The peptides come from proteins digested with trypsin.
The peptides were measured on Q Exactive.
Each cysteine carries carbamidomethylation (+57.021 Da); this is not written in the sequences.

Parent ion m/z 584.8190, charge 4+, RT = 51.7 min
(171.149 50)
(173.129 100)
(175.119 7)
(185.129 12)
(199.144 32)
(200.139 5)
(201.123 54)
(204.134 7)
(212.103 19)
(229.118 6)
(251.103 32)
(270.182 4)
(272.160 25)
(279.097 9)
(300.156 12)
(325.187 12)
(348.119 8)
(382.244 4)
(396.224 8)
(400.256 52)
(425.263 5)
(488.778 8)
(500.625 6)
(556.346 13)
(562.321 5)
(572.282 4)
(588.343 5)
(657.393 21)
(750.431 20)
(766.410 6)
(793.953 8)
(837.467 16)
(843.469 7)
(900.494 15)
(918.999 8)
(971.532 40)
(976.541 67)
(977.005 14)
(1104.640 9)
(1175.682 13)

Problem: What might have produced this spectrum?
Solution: TVAIDYSSPNIAKPIGFHHIR
Reliability: 0.99

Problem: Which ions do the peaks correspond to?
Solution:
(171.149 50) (unassigned)
(173.129 100) (a2)
(175.119 7) (y1)
(185.129 12) (int(AI))
(199.144 32) (unassigned)
(200.139 5) (int(AK))
(201.123 54) (b2)
(204.134 7) (unassigned)
(212.103 19) (int(PN))
(229.118 6) (int(ID))
(251.103 32) (int(YS))
(270.182 4) (unassigned)
(272.160 25) (b3)
(279.097 9) (int(DY))
(300.156 12) (int(AID))
(325.187 12) (int(PNI))
(348.119 8) (unassigned)
(382.244 4) (unassigned)
(396.224 8) (int(PNIA))
(400.256 52) (unassigned)
(425.263 5) (y3)
(488.778 8) (y8(2+))
(500.625 6) (y13(3+))
(556.346 13) (unassigned)
(562.321 5) (y4)
(572.282 4) (unassigned)
(588.343 5) (y10(2+))
(657.393 21) (unassigned)
(750.431 20) (y13(2+))
(766.410 6) (y6)
(793.953 8) (y14(2+))
(837.467 16) (y15(2+))
(843.469 7) (unassigned)
(900.494 15) (unassigned)
(918.999 8) (y16(2+))
(971.532 40) (unassigned)
(976.541 67) (y8)
(977.005 14) (unassigned)
(1104.640 9) (y9)
(1175.682 13) (y10)
Another precursor seems to contribute: VVAGWTGVPVGK/2 at m/z 585.34, with b2 199.144, y2 204.134, b3 270.182, y4 400.256, y6 556.346, y7 657.393, y8 843.469, y9 900.494, y10 971.532